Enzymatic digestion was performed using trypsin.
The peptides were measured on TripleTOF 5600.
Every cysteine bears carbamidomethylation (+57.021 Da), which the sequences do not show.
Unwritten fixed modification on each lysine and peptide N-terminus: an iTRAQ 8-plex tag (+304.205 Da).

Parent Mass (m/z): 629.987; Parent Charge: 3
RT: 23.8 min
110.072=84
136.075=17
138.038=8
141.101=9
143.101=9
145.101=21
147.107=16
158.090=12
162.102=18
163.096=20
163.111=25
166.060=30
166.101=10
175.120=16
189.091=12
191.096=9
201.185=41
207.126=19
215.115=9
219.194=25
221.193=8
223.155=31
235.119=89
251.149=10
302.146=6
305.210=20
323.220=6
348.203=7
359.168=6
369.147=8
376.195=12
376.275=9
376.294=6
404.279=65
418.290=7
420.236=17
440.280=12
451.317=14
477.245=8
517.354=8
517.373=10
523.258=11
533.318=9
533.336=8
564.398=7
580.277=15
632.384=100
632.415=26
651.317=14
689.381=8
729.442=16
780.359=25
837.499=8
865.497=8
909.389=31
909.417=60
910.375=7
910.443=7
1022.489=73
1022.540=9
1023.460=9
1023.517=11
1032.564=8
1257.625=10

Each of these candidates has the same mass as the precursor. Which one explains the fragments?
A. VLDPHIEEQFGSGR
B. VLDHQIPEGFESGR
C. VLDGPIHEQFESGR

A

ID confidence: 0.99
Fragment ions: 110.072 [imm(H)], 158.090 [y1-NH3], 175.120 [y1], 207.126 [internal PH-CO], 215.115 [y2-NH3], 223.155 [internal HI-CO], 235.119 [internal PH], 251.149 [internal HI], 302.146 [y3-NH3], 305.210 [whole tag], 348.203 [internal PHI], 359.168 [y4-NH3], 376.195 [y4], 376.294 [a1], 404.279 [b1], 477.245 [internal PHIE], 517.373 [b2], 523.258 [y5], 580.277 [y10^2], 632.384 [b3], 651.317 [y6], 729.442 [b4], 780.359 [y7], 909.417 [y8], 1022.489 [y9]